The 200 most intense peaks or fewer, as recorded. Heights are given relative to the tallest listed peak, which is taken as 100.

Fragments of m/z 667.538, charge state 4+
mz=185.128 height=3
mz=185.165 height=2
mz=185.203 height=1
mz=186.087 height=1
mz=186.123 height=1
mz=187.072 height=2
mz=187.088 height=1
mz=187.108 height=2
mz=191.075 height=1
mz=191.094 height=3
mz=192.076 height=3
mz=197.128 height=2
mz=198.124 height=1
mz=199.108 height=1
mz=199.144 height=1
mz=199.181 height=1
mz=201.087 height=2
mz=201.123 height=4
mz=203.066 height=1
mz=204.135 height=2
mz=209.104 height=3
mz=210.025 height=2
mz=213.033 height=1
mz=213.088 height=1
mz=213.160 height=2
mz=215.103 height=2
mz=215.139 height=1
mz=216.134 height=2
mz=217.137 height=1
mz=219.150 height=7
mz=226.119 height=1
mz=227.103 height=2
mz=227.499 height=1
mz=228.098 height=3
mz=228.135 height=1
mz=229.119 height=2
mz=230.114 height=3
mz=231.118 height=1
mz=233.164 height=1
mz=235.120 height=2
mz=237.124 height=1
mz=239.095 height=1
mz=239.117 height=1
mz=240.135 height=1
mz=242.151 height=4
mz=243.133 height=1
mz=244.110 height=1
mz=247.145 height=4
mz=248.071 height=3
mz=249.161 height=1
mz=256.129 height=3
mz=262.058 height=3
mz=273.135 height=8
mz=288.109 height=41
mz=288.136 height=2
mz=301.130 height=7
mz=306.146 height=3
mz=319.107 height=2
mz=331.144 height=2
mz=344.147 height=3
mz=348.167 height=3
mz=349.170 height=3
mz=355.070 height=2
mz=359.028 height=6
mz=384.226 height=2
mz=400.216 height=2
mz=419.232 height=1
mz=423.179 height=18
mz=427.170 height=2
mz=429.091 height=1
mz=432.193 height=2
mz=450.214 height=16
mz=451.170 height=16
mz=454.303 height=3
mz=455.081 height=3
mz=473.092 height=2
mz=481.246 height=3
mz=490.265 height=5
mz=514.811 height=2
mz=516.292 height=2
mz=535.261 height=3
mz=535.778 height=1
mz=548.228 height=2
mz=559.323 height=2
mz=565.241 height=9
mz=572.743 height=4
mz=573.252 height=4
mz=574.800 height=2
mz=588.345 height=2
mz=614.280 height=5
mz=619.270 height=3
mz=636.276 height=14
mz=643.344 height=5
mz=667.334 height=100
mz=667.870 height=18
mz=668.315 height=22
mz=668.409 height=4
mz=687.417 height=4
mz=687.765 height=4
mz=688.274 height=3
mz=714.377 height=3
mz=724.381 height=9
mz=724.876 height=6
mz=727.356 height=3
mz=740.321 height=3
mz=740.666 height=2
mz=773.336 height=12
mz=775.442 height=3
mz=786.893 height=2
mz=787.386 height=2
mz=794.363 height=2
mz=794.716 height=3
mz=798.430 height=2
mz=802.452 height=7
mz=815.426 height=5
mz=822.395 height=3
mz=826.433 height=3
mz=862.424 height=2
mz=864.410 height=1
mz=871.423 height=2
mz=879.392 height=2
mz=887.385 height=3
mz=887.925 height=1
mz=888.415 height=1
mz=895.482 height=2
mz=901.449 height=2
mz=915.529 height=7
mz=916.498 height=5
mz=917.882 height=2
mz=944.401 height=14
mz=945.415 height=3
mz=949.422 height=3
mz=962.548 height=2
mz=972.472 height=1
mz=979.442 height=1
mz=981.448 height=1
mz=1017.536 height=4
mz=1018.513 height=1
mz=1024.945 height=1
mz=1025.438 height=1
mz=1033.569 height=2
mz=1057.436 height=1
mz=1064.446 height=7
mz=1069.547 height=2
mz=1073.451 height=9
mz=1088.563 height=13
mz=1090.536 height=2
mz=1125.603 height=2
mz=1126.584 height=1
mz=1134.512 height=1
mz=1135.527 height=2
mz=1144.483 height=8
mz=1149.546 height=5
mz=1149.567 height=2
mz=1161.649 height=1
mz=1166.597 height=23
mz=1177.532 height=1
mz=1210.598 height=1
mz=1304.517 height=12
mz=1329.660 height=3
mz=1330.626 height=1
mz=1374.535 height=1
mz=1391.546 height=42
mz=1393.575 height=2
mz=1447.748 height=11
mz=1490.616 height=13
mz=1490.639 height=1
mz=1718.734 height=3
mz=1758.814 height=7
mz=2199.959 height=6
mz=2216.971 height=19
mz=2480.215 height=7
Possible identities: no confident match

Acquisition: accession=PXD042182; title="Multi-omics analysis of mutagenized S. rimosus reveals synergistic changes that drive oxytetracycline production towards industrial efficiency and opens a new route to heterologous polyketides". The sample was obtained from Streptomyces rimosus subsp. rimosus. Experimental condition: material: cells. The peptides result from digestion with trypsin. Spectrometer: Q Exactive HF. The peak lists were processed by MaxQuant, which moves fragments of known charge to their 1+ m/z.